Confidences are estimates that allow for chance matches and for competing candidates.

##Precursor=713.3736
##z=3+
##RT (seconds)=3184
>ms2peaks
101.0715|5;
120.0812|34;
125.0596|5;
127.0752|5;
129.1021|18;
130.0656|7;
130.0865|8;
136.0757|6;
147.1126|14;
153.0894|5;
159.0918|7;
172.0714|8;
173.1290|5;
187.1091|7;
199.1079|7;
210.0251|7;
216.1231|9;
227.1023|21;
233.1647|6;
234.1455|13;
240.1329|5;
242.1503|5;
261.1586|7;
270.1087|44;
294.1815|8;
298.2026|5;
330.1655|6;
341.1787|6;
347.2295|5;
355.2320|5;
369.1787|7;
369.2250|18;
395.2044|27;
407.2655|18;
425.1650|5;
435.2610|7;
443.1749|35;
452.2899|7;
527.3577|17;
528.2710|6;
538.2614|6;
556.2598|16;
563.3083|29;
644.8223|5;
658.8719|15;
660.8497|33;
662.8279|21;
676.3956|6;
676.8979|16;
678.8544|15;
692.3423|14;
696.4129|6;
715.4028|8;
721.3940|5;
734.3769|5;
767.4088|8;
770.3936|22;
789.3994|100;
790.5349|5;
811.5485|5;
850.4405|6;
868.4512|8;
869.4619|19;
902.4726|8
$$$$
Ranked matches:
  EPILQWTPGDVIPESEISK (prob. 99%)
From protein: Cation channel sperm-associated auxiliary subunit beta (CATSPERB, Q9H7T0); Residues: 156-174; Taxon: Homo sapiens; Measured neutral mass: 2137.099 Da; Order taken from the database: E1-P2, I3-W6, P8-V11, S15-E16
Fragment matches: 101.07 immonium Q, 129.10 y1-H2O, 130.09 y1-NH3, 147.11 y1, 159.09 immonium W, 199.11 a2, 227.10 b2, 234.15 y2, 270.11 PGD internal, 330.17 SEI internal, 347.23 y3, 355.23 ILQ internal, 369.18 PGDV internal, 395.20 y7++, 435.26 b4-H2O, 443.17 PESE internal, 452.29 PILQ internal, 556.26 PESEI internal, 563.31 y5, 692.34 y6, 767.41 b6, 770.39 y14-H2O++, 789.40 y7, 850.44 b7-H2O, 868.45 b7, 902.47 y8

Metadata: The analysed material came from Homo sapiens. The sample: material: ejaculated spermatozoa. Digestion: trypsin. Which fragmentation method? HCD.